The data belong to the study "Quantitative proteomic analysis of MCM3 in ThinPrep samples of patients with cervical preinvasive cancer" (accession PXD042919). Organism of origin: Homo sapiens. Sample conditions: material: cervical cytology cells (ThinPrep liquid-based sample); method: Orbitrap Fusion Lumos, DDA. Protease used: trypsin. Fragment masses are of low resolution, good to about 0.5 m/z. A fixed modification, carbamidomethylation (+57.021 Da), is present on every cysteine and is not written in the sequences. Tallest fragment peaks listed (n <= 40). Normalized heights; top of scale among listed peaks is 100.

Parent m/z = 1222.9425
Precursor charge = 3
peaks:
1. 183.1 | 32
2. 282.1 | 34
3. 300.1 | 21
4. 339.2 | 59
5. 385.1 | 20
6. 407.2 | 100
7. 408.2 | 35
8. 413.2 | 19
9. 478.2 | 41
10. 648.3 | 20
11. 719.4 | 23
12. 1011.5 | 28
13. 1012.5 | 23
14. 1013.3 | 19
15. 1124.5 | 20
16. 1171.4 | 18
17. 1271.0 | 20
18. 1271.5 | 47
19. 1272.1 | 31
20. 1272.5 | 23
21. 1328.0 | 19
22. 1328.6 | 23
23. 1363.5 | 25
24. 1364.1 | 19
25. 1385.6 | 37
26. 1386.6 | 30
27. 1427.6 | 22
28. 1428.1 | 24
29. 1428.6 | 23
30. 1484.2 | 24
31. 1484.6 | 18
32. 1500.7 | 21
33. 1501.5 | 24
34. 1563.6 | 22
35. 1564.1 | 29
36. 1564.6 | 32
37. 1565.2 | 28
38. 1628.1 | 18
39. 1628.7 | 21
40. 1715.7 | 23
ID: DSPIQCIQAIAENRADAVTLDGGFIYEAGLAPYK 0.99
PTMs: only the fixed ones; Molecular formula: C162H252N42O53S; Calculated mass: 3665.8036 Da; Precursor mass error: +0.6 ppm; Matched intensity: 61%; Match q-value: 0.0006; Protein: Lactotransferrin (LTF, P02788); Measured neutral mass: 3665.806 Da
Marked peaks:
407.2  y3
478.2  y4
648.3  y6
719.4  y7
1011.5  y9
1124.5  y10
1385.6  y13
1500.7  y14
1171.4  y22^2+
1271.0  y24^2+
1328.0  y25^2+
1363.5  y26^2+
1427.6  y27^2+
1484.2  y28^2+
1564.1  y29^2+
1628.1  y30^2+
300.1  b3
413.2  b4
1272.1  b24^2+
282.1  b3-18
385.1  a4
1328.6  y12 or b25^2+
408.2  y3 M+1
1386.6  y13 M+1